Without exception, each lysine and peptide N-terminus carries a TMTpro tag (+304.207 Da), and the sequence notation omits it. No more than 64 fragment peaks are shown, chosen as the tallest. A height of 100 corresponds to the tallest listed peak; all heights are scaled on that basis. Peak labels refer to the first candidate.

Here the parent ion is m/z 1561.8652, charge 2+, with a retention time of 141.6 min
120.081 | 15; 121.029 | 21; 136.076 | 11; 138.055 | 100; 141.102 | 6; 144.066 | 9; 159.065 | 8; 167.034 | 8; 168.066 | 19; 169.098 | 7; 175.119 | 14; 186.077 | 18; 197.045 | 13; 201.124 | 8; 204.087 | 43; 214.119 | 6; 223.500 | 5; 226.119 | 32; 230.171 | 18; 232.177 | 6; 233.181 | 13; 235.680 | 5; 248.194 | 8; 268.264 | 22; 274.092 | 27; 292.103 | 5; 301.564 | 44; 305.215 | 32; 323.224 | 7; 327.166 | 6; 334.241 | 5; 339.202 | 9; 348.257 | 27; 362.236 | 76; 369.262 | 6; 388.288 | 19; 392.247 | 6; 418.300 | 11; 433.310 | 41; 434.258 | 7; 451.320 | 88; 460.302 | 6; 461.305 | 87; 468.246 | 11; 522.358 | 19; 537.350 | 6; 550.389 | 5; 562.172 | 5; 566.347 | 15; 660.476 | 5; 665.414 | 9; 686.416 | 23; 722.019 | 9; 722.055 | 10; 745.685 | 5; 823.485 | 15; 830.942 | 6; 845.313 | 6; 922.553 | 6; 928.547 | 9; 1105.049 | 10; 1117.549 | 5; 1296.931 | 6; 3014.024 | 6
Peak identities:
120.08	F immonium
305.22	intact tag
334.24	a1
339.20	int. PQI
362.24	b1
433.31	a2
451.32	y1
461.31	b2
468.25	int. PQIE
566.35	y2
665.41	y3
686.42	b4
823.49	y5
922.55	y6
928.55	b6
Match: GVPQIEVTFDIDANGILNVSAVDK
ID confidence: 90%
PTMs: only the fixed ones | Chemical formula: C127[13C]14H230N30[15N]4O44 | Calculated mass: 3121.7156 Da | Backbone bonds with an ion: 9 of 23 | From protein: Heat shock cognate 71 kDa protein (Hspa8, P63017) | Order not fixed by the main ion series: P3-Q4, I5-E6, V7-N18, S20-A21

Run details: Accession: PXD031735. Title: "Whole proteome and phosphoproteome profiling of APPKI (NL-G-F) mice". The sample originates from Mus musculus. Recorded for this sample: material: brain. Digestion was done with trypsin. Peptides were fragmented with HCD and the spectra were recorded on Q Exactive HF.